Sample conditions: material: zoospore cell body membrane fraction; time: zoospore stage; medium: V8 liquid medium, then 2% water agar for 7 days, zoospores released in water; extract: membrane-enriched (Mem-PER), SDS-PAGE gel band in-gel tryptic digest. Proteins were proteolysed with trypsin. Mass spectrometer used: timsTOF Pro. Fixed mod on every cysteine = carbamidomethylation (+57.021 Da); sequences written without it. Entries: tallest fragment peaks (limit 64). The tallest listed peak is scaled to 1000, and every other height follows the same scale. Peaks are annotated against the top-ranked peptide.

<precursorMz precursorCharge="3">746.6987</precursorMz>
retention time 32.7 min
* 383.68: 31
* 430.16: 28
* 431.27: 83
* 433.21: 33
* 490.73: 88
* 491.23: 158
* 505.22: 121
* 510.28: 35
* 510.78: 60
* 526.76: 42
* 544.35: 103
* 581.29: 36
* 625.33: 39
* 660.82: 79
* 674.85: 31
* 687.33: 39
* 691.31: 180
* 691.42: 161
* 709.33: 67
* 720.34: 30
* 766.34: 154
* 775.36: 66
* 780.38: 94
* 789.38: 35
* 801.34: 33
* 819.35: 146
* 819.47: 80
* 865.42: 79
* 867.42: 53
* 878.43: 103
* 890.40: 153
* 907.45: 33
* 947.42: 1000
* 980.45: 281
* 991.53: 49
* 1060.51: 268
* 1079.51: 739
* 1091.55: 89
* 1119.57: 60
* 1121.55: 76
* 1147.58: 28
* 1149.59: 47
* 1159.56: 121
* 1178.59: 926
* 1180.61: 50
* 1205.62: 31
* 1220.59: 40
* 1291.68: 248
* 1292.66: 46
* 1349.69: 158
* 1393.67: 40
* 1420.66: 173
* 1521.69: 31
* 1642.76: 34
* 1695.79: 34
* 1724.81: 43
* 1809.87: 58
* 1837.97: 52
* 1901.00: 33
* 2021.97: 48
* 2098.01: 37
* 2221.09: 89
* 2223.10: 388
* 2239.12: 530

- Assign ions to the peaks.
  * 383.68 = b8^2
* 433.21 = b9^2
* 490.73 = b10^2
* 505.22 = y5
* 674.85 = b14^2
* 687.33 = y13^2
* 691.31 = y6
* 709.33 = b7
* 766.34 = b8
* 801.34 = y7-18
* 819.35 = y7
* 865.42 = b9
* 867.42 = b17^2
* 890.40 = y8
* 947.42 = y9
* 980.45 = b10
* 1060.51 = y10
* 1079.51 = b11
* 1159.56 = y11
* 1178.59 = b12
* 1291.68 = b13

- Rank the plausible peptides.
  HTDGLNAGVDVVLGAQWGDEGK
ID confidence: confident, 99%
Alternatives: none

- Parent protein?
  Adenylosuccinate synthetase (L915_01390, W2HMI9), residues 117 to 138 (shared; other genes: 2).

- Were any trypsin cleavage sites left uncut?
  The peptide contains none.

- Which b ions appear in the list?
  b7, b8, b9, b10, b11, b12, b13, b14 and b17.